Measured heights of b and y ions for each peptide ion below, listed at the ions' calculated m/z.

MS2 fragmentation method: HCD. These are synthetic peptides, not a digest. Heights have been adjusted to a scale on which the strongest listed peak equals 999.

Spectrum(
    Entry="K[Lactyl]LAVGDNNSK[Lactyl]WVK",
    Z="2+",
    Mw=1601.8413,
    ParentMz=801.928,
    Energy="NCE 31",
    data=[(147.113,116,"y(1)"),(246.181,63,"y(2)"),(314.207,652,"b(2)"),(385.245,999,"b(3)"),(432.261,202,"y(3)"),(474.251,33,"y(7)^2"),(484.313,68,"b(4)"),(560.275,117,"y(9)^2"),(609.809,4,"y(10)^2"),(632.377,86,"y(4)"),(645.328,19,"y(11)^2"),(719.409,44,"y(5)"),(833.452,47,"y(6)"),(947.495,116,"y(7)"),(971.479,33,"b(9)"),(1062.521,44,"y(8)"),(1119.543,641,"y(9)"),(1171.595,4,"b(10)"),(1218.611,300,"y(10)"),(1289.648,701,"y(11)"),(1402.733,110,"y(12)")]
)

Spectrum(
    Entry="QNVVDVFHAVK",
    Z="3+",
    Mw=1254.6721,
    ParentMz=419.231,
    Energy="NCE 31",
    data=[(147.113,847,"y(1)"),(159.113,14,"y(3)^2"),(227.642,161,"y(4)^2"),(243.109,195,"b(2)"),(246.181,156,"y(2)"),(301.176,302,"y(5)^2"),(317.218,359,"y(3)"),(342.177,125,"b(3)"),(350.711,423,"y(6)^2"),(408.224,999,"y(7)^2"),(454.277,709,"y(4)"),(457.758,377,"y(8)^2"),(470.238,16,"b(8)^2"),(507.293,92,"y(9)^2"),(555.291,88,"b(10)^2"),(556.273,77,"b(5)"),(564.314,16,"y(10)^2"),(601.346,953,"y(5)"),(655.341,5,"b(6)"),(700.414,272,"y(6)"),(802.409,6,"b(7)"),(815.441,671,"y(7)"),(914.509,240,"y(8)")]
)

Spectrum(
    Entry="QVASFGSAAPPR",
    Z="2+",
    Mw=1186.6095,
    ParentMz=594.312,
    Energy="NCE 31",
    data=[(175.119,410,"y(1)"),(228.134,296,"b(2)"),(272.172,149,"y(2)"),(299.171,139,"b(3)"),(299.669,23,"y(6)^2"),(369.224,442,"y(3)"),(386.203,51,"b(4)"),(440.262,149,"y(4)"),(511.299,273,"y(5)"),(530.283,22,"y(11)^2"),(598.331,266,"y(6)"),(655.352,835,"y(7)"),(677.325,13,"b(7)"),(748.362,9,"b(8)"),(802.421,374,"y(8)"),(889.453,437,"y(9)"),(960.490,999,"y(10)"),(1059.558,48,"y(11)")]
)

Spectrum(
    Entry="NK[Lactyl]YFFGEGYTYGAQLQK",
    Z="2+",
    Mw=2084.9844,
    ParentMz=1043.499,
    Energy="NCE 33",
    data=[(147.113,516,"y(1)"),(275.171,999,"y(2)"),(315.166,928,"b(2)"),(388.255,103,"y(3)"),(478.230,373,"b(3)"),(516.314,91,"y(4)"),(625.298,81,"b(4)"),(644.373,239,"y(6)"),(731.354,230,"y(13)^2"),(807.436,74,"y(7)"),(908.484,133,"y(8)"),(970.447,212,"b(16)^2"),(1128.568,96,"y(10)"),(1314.632,224,"y(12)"),(1461.701,142,"y(13)")]
)

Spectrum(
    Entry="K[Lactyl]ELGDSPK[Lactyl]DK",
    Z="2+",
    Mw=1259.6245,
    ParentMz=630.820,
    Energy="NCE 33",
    data=[(147.113,296,"y(1)"),(262.140,81,"y(2)"),(330.166,578,"b(2)"),(443.250,197,"b(3)"),(462.256,54,"y(3)"),(500.271,14,"b(4)"),(559.309,520,"y(4)"),(615.298,21,"b(5)"),(646.341,412,"y(5)"),(702.330,11,"b(6)"),(761.368,107,"y(6)"),(818.389,629,"y(7)"),(931.473,999,"y(8)"),(999.499,13,"b(8)"),(1060.516,221,"y(9)")]
)

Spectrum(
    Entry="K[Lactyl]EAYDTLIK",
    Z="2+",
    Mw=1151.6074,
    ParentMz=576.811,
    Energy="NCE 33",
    data=[(147.113,393,"y(1)"),(260.197,280,"y(2)"),(330.166,460,"b(2)"),(373.281,73,"y(3)"),(401.203,286,"b(3)"),(474.329,197,"y(4)"),(564.266,198,"b(4)"),(589.356,153,"y(5)"),(679.293,37,"b(5)"),(752.419,241,"y(6)"),(780.341,51,"b(6)"),(823.456,999,"y(7)"),(893.425,19,"b(7)"),(952.499,431,"y(8)")]
)

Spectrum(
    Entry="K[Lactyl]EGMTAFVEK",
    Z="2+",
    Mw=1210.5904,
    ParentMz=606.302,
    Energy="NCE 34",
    data=[(147.113,196,"y(1)"),(276.155,182,"y(2)"),(330.166,233,"b(2)"),(375.224,226,"y(3)"),(387.187,275,"b(3)"),(518.228,14,"b(4)"),(522.292,194,"y(4)"),(593.329,117,"y(5)"),(690.313,34,"b(6)"),(694.377,207,"y(6)"),(825.417,82,"y(7)"),(837.381,33,"b(7)"),(882.439,999,"y(8)"),(1011.482,373,"y(9)")]
)

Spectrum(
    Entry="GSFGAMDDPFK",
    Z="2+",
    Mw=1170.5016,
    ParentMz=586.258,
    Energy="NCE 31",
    data=[(145.061,193,"b(2)"),(147.113,433,"y(1)"),(292.129,98,"b(3)"),(294.181,171,"y(2)"),(349.151,63,"b(4)"),(391.234,999,"y(3)"),(412.186,39,"y(7)^2"),(506.261,298,"y(4)"),(514.231,146,"y(9)^2"),(621.288,231,"y(5)"),(666.255,13,"b(7)"),(752.328,439,"y(6)"),(823.365,393,"y(7)"),(880.387,821,"y(8)"),(1025.403,8,"b(10)"),(1027.455,102,"y(9)")]
)

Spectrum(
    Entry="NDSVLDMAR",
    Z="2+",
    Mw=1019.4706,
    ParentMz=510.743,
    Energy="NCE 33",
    data=[(175.119,394,"y(1)"),(230.077,505,"b(2)"),(246.156,59,"y(2)"),(317.109,98,"b(3)"),(377.197,481,"y(3)"),(492.223,472,"y(4)"),(605.308,999,"y(5)"),(704.376,405,"y(6)"),(791.408,747,"y(7)"),(906.435,123,"y(8)")]
)

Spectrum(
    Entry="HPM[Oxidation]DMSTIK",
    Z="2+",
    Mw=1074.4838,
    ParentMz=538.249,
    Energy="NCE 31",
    data=[(147.113,999,"y(1)"),(235.119,512,"b(2)"),(249.094,23,"b(4)^2"),(260.197,173,"y(2)"),(290.162,35,"y(5)^2"),(361.245,27,"y(3)"),(421.193,11,"y(7)^2"),(448.277,34,"y(4)"),(465.196,9,"b(8)^2"),(469.720,610,"y(8)^2"),(497.181,37,"b(4)"),(579.317,171,"y(5)"),(628.222,62,"b(5)"),(694.344,51,"y(6)"),(715.254,61,"b(6)"),(816.302,218,"b(7)"),(841.379,147,"y(7)"),(929.386,59,"b(8)"),(938.432,274,"y(8)")]
)

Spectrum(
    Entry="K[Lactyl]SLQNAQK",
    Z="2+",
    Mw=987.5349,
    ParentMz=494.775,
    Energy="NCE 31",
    data=[(147.113,833,"y(1)"),(265.153,6,"b(4)^2"),(275.171,201,"y(2)"),(288.155,381,"b(2)"),(322.174,46,"b(5)^2"),(346.208,178,"y(3)"),(351.201,9,"y(6)^2"),(357.693,50,"b(6)^2"),(394.717,11,"y(7)^2"),(401.239,270,"b(3)"),(460.251,384,"y(4)"),(529.298,112,"b(4)"),(588.310,341,"y(5)"),(643.341,117,"b(5)"),(701.394,843,"y(6)"),(714.378,129,"b(6)"),(788.426,999,"y(7)"),(842.437,33,"b(7)")]
)

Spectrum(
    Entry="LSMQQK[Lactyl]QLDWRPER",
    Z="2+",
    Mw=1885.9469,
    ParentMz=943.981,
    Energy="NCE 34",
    data=[(175.119,289,"y(1)"),(201.123,59,"b(2)"),(401.214,410,"y(3)"),(460.222,70,"b(4)"),(588.281,125,"b(5)"),(650.344,24,"y(9)^2"),(714.373,44,"y(10)^2"),(743.395,999,"y(5)"),(778.402,21,"y(11)^2"),(788.397,86,"b(6)"),(843.923,54,"y(12)^2"),(858.422,45,"y(6)"),(887.439,41,"y(13)^2"),(916.456,50,"b(7)"),(971.506,29,"y(7)"),(1029.540,28,"b(8)"),(1099.564,39,"y(8)"),(1144.567,165,"b(9)"),(1427.739,24,"y(10)"),(1486.747,105,"b(11)"),(1712.842,95,"b(13)")]
)